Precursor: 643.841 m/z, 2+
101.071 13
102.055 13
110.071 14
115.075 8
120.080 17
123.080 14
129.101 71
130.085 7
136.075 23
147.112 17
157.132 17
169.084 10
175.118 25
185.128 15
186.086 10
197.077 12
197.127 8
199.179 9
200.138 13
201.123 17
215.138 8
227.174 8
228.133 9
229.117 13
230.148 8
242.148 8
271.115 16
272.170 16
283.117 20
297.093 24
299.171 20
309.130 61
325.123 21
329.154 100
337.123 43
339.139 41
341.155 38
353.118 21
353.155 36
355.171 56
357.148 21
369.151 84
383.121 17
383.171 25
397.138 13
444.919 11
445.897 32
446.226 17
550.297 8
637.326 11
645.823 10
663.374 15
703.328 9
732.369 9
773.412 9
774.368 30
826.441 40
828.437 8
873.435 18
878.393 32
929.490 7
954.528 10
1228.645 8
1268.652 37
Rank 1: GSSTKYLVEFR [90%]
Modifications: none; Formula: C58H91N15O18; Matched intensity: 11%; Bond coverage: 5 of 10; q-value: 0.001; Stretches of unproven order: G1-T4, V8-F10
Fragment annotation: 102.055 is imm(E), 120.080 is imm(F), 136.075 is imm(Y), 175.118 is y1, 550.297 is y4, 663.374 is y5, 826.441 is y6, 954.528 is y7

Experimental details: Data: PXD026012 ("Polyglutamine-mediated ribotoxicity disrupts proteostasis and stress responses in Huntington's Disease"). The study covers Homo sapiens and Mus musculus. The study asks how polyglutamine-expanded huntingtin disrupts translation, leading to ribosome pausing, collisions and eIF5A depletion in Huntington's disease models. Proteomics was done on isolated polysomes, including RNase-digested polysomes, and on detergent-resistant aggregate fractions from HD mouse brain and cultured cells. Proteins were subjected to digestion with trypsin. Processing: isotope clusters collapsed and converted to charge 1; other peaks left as measured.